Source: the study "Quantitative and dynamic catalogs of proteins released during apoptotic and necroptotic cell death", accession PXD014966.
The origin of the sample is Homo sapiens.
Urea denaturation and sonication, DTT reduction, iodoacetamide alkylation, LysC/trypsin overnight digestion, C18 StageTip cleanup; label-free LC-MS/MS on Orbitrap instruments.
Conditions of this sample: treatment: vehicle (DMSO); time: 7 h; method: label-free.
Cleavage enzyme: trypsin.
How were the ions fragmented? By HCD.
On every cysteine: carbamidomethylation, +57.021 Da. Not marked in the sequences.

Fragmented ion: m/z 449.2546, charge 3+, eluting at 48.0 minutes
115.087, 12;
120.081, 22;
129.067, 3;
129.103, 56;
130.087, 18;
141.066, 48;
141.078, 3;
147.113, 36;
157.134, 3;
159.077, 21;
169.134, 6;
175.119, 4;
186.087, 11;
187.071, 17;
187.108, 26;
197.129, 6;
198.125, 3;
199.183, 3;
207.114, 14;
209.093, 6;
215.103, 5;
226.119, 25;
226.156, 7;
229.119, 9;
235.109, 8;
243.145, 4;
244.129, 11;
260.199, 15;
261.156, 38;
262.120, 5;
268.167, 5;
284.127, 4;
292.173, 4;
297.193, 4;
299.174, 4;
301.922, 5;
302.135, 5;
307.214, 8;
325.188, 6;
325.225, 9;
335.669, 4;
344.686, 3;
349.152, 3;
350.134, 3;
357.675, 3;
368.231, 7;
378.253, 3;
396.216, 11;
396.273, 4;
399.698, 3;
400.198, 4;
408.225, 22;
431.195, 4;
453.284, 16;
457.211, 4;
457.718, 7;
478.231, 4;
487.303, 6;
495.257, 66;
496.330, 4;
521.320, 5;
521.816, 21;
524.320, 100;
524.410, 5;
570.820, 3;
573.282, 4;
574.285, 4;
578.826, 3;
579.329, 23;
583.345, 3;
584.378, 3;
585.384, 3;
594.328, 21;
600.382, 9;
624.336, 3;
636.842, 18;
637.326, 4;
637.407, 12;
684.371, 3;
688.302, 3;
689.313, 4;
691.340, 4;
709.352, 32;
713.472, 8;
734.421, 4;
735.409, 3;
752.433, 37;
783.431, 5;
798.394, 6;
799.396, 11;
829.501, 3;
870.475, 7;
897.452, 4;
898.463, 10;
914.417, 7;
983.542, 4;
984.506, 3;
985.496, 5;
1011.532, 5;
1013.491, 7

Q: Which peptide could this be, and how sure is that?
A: KPVAGALDVSFNK (99%)

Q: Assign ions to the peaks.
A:
  120.081 F immonium
  129.067 internal AG
  129.103 y1-H2O
  130.087 y1-NH3
  147.113 y1
  169.134 internal PV-CO
  187.108 internal VS
  197.129 internal PV
  207.114 internal SF-CO
  215.103 internal DV
  226.156 b2
  229.119 internal LD
  235.109 internal SF
  243.145 y2-H2O
  244.129 y2-NH3
  261.156 y2
  262.120 internal FN
  268.167 internal PVA
  284.127 internal DVS-H2O
  302.135 internal DVS
  307.214 b3-H2O
  325.188 internal PVAG
  325.225 b3
  349.152 internal SFN
  378.253 b4-H2O
  408.225 y3
  453.284 b5
  478.231 y4-NH3
  495.257 y4
  524.320 b6
  594.328 y5
  637.407 b7
  691.340 y6-H2O
  709.352 y6
  734.421 b8-H2O
  735.409 b8-NH3
  752.433 b8
Further peaks fit a co-eluting peptide: GQLLAQLR (2+, m/z 449.78): y1 175.119, b2 186.087, b3 299.174, y4 487.303, y5 600.382, y6 713.472